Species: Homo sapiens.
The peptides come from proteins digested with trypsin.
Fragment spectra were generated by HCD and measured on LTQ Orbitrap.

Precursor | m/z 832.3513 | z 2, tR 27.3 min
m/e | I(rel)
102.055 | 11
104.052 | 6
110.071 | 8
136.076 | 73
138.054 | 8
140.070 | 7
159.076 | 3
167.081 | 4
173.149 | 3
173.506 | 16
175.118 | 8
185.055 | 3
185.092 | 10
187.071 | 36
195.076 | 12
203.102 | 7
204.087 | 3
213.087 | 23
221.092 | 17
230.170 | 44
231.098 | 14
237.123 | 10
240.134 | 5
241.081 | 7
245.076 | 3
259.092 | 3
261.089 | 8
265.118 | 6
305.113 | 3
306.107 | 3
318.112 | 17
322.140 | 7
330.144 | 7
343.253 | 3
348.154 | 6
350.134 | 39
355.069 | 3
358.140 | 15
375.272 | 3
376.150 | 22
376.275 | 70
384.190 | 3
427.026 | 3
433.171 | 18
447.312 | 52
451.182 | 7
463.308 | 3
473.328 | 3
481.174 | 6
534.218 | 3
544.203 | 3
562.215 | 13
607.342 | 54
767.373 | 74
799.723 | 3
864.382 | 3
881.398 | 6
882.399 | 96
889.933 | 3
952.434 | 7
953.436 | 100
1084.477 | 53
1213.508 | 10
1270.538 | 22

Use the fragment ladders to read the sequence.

The precursor has m/z 832.3513 and charge 2+, which gives a neutral mass of 1662.688 Da.

y ions read from the C-terminal end; the starting point is water plus a proton (19.018):
y1 376.275: +357.257 = K(+229.16)
y2 447.312: +71.037 = A
y3 607.342: +160.030 = C(+57.02)
y4 767.373: +160.031 = C(+57.02)
y5 882.399: +115.026 = D
y6 953.436: +71.037 = A
y7 1084.477: +131.041 = M
y8 1213.508: +129.031 = E
y9 1270.538: +57.030 = G
Subtracting the last y ion from MH+: 393.16 = a gap, not read here

The b series goes from the N-terminus, and its starting value is a proton (1.007):
b2 231.098: +230.091 = tentatively E + T, or M + V, order unknown
b4 451.182: +220.084 = tentatively G + Y, order unknown

Across the two ladders, b 231.098 to the complement of y 1270.538: 163.07 = Y

Reading, N- to C-terminus: <230.091>YGEMADC[Carbamidomethyl]C[Carbamidomethyl]AK[TMT6plex] (unresolved stretches are given as masses).

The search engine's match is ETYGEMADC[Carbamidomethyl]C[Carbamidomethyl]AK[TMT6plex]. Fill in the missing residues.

ET weighs 230.090, for the gap of 230.091.
Calculated mass 1662.689 Da; observed 1662.688 Da.

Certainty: 0.99
Interpreted peaks:
- a1, 102.06
- immonium M, 104.05
- immonium Y, 136.08
- internal-GE-CO, 159.08
- internal-GE, 187.07
- a2, 203.10
- b2-H2O, 213.09
- internal-YG, 221.09
- tag ion, 230.17
- b2, 231.10
- internal-TY-CO, 237.12
- internal-EM, 261.09
- internal-TY, 265.12
- internal-GEM, 318.11
- internal-TYG, 322.14
- internal-YGE, 350.13
- b3-H2O, 376.15
- y1, 376.28
- b4-H2O, 433.17
- y2, 447.31
- b4, 451.18
- internal-YGEM, 481.17
- b5-H2O, 562.22
- y3, 607.34
- y4, 767.37
- y5-H2O, 864.38
- y5, 882.40
- y6, 953.44
- y7, 1084.48
- y8, 1213.51
- y9, 1270.54